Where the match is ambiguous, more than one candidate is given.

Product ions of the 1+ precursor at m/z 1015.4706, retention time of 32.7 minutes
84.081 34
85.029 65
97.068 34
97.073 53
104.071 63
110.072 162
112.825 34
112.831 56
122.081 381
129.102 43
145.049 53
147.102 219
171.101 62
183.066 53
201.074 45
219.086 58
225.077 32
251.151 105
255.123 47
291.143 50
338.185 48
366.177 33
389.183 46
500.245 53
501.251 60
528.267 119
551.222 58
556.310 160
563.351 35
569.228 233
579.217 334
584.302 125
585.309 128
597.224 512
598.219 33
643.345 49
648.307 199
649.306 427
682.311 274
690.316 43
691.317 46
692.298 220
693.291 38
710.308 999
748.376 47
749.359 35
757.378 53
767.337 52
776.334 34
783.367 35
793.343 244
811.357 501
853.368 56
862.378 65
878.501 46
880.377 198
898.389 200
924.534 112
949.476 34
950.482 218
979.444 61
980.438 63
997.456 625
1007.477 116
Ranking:
#1 EENSHLTSV	very strong
Modifications: none
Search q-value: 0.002
Protein: Protein C-ets-2 (ETS2, P15036)
Organism: Homo sapiens
Order not shown by the fragments: none
What each peak is: 556.31 = y5; 643.35 = y6; 757.38 = y7; 597.22 = b5; 710.31 = b6; 811.36 = b7; 898.39 = b8; 579.22 = b5-H2O; 692.30 = b6-H2O; 693.29 = b6-NH3; 793.34 = b7-H2O; 880.38 = b8-H2O; 569.23 = a5; 682.31 = a6; 783.37 = a7; 997.46 = parent-H2O; 251.15 = int HL; 110.07 = Imm-H

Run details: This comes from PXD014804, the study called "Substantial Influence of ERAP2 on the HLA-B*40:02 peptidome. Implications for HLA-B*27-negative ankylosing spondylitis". The sample under study is from Homo sapiens. Sample details: strain: HMy2.C1R transfected with HLA-B*40:02; material: B lymphoblastoid cells; extract: HLA class I-bound peptides (W6/32 immunoaffinity, acid elution). Undigested sample; no protease applied. The mass spectrometer used was Q Exactive, with HCD as the fragmentation method.